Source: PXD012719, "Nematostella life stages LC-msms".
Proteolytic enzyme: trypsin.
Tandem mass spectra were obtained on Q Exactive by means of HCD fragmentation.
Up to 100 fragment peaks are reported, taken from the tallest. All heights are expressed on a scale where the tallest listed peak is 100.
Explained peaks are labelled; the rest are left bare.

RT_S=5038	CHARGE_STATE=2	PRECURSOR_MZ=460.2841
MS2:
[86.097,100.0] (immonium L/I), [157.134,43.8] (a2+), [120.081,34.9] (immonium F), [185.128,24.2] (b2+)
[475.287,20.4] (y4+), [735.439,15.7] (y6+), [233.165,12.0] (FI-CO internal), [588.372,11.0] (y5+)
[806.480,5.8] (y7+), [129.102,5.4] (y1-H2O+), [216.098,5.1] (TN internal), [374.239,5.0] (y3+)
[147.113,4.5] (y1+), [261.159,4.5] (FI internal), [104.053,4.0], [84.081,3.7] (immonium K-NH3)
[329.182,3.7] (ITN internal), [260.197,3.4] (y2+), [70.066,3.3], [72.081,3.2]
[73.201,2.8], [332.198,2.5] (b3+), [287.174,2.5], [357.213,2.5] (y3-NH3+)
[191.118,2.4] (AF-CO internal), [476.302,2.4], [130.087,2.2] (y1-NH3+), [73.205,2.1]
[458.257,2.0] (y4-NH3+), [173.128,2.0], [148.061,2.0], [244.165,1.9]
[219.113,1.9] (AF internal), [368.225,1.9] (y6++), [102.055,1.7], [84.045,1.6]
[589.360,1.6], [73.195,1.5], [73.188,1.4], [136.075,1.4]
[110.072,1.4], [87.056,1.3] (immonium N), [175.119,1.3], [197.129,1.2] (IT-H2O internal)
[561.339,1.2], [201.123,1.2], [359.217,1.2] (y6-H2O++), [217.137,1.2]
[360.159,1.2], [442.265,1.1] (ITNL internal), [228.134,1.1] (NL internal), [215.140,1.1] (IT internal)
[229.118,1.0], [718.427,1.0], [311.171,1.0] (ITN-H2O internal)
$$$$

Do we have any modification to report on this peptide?
Modifications to report: none.

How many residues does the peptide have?
The peptide is 8 residues long.

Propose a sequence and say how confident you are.
LAFITNLK (near certain)

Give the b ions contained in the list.
b2 and b3.

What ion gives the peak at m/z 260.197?
m/z 260.197: y2+, the last 2 residues (LK), charge 1+.